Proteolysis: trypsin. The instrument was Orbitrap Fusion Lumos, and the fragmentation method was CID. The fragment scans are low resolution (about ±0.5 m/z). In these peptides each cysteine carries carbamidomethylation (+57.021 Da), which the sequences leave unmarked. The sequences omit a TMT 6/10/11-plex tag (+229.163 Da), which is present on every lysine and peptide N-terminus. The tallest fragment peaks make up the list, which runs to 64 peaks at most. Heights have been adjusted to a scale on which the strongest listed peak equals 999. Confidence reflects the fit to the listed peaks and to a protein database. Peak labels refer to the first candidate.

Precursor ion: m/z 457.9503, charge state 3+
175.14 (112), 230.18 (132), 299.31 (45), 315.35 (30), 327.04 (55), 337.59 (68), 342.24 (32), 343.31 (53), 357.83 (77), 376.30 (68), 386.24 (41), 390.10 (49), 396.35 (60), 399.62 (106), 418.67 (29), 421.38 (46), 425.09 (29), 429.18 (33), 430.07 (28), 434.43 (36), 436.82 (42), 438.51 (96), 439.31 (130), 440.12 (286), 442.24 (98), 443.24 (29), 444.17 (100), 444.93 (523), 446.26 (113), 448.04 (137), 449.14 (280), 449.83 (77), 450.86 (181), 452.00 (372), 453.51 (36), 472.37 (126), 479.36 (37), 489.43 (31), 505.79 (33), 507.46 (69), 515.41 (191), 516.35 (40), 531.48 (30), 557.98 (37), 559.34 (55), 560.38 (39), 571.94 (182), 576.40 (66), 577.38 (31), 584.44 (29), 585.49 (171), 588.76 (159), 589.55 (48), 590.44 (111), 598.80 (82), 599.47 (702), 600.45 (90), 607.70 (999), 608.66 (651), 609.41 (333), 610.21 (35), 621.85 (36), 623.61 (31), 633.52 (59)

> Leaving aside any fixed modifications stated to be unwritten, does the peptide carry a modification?
Nope.

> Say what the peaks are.
175.14,y1 +R
450.86,y6++
515.41,y7++ +E
343.31,b1 +L
472.37,b2 +E
559.34,b3 +S
599.47,b7++
590.44,b7-H2O++
444.17,a2
452.00,prec-H2O+++

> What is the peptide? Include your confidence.
LESKPPSR - strong, 90%

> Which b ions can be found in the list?
b1, b2, b3 and b7.

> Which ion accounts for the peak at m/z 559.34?
The ion at m/z 559.34 is b3, corresponding to the first 3 residues (LES), charge 1+.

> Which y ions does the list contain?
y1, y6 and y7.